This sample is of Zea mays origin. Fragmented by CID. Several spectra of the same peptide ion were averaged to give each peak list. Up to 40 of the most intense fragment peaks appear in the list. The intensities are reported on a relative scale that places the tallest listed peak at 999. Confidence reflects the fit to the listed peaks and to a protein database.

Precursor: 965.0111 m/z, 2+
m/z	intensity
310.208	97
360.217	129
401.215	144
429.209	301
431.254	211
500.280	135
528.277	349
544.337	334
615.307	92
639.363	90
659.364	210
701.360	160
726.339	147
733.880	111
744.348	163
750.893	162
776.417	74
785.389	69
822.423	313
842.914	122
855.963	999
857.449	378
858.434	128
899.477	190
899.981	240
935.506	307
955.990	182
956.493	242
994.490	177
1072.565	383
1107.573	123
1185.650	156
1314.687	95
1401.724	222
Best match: MSPLVSELHLYDIANVK
Estimated probability: 99%
PTMs: none
Formula: C87H141N21O26S
Calculated mass: 1928.0077 Da
Order not shown by the fragments: P3-L4, N15-K17
Assigned peaks: int. PLV at 310.208 | y3 at 360.217 | a4 at 401.215 | b4 at 429.209 | y4 at 431.254 | a5 at 500.280 | b5 at 528.277 | y5 at 544.337 | b6 at 615.307 | int. PLVSEL at 639.363 | y6 at 659.364 | y12++ at 701.360 | b7-H2O at 726.339 | b7 at 744.348 | y13++ at 750.893 | b14++ at 785.389 | y7 at 822.423 | y15++ at 855.963 | y16++ at 899.477 | y16++ isotope at 899.981 | y8 at 935.506 | parent-H2O++ at 955.990 | parent-NH3++ at 956.493 | b9 at 994.490 | y9 at 1072.565 | b10 at 1107.573 | y10 at 1185.650 | y11 at 1314.687 | y12 at 1401.724